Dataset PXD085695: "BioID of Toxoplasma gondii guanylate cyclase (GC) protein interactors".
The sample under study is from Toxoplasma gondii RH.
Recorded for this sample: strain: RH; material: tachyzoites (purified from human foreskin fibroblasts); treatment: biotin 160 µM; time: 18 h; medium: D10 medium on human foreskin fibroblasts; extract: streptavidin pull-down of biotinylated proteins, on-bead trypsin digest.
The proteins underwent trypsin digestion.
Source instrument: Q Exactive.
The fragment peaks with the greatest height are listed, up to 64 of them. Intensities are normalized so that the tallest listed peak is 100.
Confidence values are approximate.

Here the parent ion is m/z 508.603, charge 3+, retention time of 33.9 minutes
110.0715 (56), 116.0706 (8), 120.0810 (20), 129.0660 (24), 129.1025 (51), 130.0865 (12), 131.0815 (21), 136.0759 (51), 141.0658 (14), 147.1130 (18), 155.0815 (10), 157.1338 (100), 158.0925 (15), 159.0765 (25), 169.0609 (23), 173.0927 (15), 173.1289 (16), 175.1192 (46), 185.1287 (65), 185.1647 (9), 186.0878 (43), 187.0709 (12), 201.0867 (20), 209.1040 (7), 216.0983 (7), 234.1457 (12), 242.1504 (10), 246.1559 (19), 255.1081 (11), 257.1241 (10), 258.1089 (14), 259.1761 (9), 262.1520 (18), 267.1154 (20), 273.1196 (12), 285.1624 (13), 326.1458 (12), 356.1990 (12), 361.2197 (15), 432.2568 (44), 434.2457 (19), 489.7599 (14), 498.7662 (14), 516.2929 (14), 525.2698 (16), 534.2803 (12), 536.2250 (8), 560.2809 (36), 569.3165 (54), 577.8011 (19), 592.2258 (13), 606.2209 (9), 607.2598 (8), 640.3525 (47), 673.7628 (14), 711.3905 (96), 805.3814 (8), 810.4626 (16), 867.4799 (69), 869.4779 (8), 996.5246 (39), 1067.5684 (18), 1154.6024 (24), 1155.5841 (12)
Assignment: LAGQSAEGVAAHAVSR (0.99)
Formula: C63H106N22O22
Share of listed intensity explained: 73%
Cleavages seen: 14 of 15
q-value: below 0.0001
Measured neutral mass: 1522.787 Da
Residues whose order the peaks leave open: L1-A2
Fragment annotation:
imm. H	110.0715
AG internal	129.0660
SA-CO internal	131.0815
SA-H2O internal	141.0658
a2	157.1338
y1-NH3	158.0925
SA internal	159.0765
EG-H2O internal	169.0609
AE-CO internal	173.0927
y1	175.1192
b2	185.1287
GQ internal	186.0878
EG internal	187.0709
AE internal	201.0867
AH internal	209.1040
QS internal	216.0983
b3	242.1504
GQS-H2O internal	255.1081
AGQ internal	257.1241
AEG internal	258.1089
y2	262.1520
GQS internal	273.1196
y5++	285.1624
y7++	356.1990
y3	361.2197
y4	432.2568
y9++	434.2457
y10-H2O++	489.7599
y10++	498.7662
y11++	534.2803
y5	569.3165
y12++	577.8011
y6	640.3525
y7	711.3905
y8	810.4626
y9	867.4799
y10	996.5246
y11	1067.5684
y12	1154.6024